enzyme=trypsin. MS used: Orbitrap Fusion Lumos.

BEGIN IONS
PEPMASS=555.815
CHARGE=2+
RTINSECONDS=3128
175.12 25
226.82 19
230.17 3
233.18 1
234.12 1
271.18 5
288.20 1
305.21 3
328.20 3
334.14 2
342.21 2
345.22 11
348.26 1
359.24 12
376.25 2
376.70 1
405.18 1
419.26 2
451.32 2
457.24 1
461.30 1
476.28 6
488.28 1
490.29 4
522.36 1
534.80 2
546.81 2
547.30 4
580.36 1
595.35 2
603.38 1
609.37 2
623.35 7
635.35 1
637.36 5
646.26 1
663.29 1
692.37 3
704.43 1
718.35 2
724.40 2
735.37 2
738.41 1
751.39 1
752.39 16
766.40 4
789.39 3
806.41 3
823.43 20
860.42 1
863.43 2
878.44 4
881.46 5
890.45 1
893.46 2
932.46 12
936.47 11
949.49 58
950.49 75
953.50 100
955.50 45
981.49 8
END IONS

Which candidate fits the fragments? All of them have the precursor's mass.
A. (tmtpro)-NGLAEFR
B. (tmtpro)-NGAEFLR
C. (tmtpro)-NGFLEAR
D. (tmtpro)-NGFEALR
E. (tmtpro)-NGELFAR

Select D ((tmtpro)-NGFEALR). The counts of b and y ions that match are 5 for A, 7 for B, 7 for C, 11 for D and 5 for E.

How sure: 99%
Peaks accounted for:
175.12: y1
271.18: y2-NH3
288.20: y2
305.21: tag ion
334.14: internal GFE
342.21: y3-NH3
359.24: y3
405.18: internal GFEA
419.26: b1
476.28: b2
488.28: y4
546.81: prec-H2O++
547.30: prec-NH3++
595.35: a3
623.35: b3
635.35: y5
692.37: y6
724.40: a4
752.39: b4
823.43: b5